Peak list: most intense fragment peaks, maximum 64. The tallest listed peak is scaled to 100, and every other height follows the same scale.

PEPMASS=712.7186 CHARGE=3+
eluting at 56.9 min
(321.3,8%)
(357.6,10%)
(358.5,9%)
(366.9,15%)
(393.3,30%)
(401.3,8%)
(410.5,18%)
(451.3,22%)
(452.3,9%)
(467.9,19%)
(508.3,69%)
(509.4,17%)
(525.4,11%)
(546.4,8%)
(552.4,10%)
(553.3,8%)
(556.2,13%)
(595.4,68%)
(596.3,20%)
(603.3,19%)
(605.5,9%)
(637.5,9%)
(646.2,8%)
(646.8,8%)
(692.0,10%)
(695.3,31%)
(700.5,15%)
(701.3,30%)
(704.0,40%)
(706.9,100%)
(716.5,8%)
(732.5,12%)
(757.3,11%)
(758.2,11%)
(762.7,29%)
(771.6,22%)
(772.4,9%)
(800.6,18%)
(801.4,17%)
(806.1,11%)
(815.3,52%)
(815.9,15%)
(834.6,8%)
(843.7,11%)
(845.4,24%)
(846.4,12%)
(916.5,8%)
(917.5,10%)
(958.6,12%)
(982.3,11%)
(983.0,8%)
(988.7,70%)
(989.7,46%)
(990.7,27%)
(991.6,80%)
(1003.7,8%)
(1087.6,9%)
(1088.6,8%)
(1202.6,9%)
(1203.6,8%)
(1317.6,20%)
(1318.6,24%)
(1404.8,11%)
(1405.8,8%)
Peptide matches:
#1 (+304.21)-ANLIELEDDSHSGK(+304.21) | confident
Modifications: a TMTpro tag on the N-terminus and a TMTpro tag on K14 | Monoisotopic mass: 2135.1356 Da | Precursor mass error: -0.7 ppm | Intensity explained: 49% | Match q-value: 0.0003 | Measured neutral mass: 2135.134 Da
Peak assignments:
451.3,y1
508.3,y2
595.4,y3
732.5,y4
366.9,y4++
467.9,y6++
525.4,y7++
646.2,y9++
603.3,b3
716.5,b4
845.4,b5
958.6,b6
1087.6,b7
1202.6,b8
1317.6,b9
1404.8,b10
771.6,b11++
815.3,b12++
843.7,b13++
916.5,y6-H2O
806.1,b12-H2O++
834.6,b13-H2O++
706.9,parent-H2O+++
452.3,y1 isotope
509.4,y2 isotope
596.3,y3 isotope
846.4,b5 isotope
1088.6,b7 isotope
1203.6,b8 isotope
1405.8,b10 isotope

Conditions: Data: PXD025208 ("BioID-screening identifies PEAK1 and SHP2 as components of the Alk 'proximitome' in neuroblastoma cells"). The sample originates from Homo sapiens. Conditions of this sample: strain: neuroblastoma cell line expressing inducible ALK-BirA*; material: cells; extract: streptavidin pull-down of biotinylated proteins. The protease used was trypsin. Note that the data were acquired on Orbitrap Fusion Lumos with CID fragmentation. Expect fragment mass errors of up to 0.5 m/z.